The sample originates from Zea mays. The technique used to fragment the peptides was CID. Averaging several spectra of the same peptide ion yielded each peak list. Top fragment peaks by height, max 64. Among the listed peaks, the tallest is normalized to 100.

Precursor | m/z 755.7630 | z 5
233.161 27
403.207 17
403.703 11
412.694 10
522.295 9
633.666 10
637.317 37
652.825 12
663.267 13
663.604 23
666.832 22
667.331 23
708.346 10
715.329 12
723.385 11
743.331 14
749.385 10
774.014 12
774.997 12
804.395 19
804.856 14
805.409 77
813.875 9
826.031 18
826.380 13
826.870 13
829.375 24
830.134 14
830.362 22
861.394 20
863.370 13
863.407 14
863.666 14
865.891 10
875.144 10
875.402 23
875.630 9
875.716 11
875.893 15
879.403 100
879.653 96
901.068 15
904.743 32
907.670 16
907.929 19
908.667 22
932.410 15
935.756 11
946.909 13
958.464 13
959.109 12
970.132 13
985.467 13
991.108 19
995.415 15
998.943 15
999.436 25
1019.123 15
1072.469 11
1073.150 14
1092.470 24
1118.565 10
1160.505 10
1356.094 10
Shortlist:
1. FLSIVYDHVINPGHWTEDM[Oxidation]RDDALEPADLFSR - 85%
2. something unlisted - 15%
Modifications: oxidation on M19
Chemical formula: C169H248N44O53S
Monoisotopic mass: 3773.7784 Da
Share of listed intensity explained: 29%
What each peak is:
| m/z | ion |
|---|---|
| 233.161 | a_2 |
| 403.207 | y_7^2 |
| 403.703 | y_7^2 isotope |
| 522.295 | y_4 |
| 637.317 | y_5 |
| 708.346 | y_6 |
| 723.385 | b_6 |
| 774.014 | y_19^3 |
| 805.409 | y_7 |
| 826.380 | y_14^2 |
| 826.870 | y_14^2 isotope |
| 863.370 | y_22^3 |
| 901.068 | y_23^3 |
| 998.943 | y_17^2 |
| 999.436 | y_17^2 isotope |
| 1072.469 | y_27^3 |
| 1118.565 | y_10 |
| 1160.505 | y_19^2 |
| 1356.094 | b_23-NH3^2 |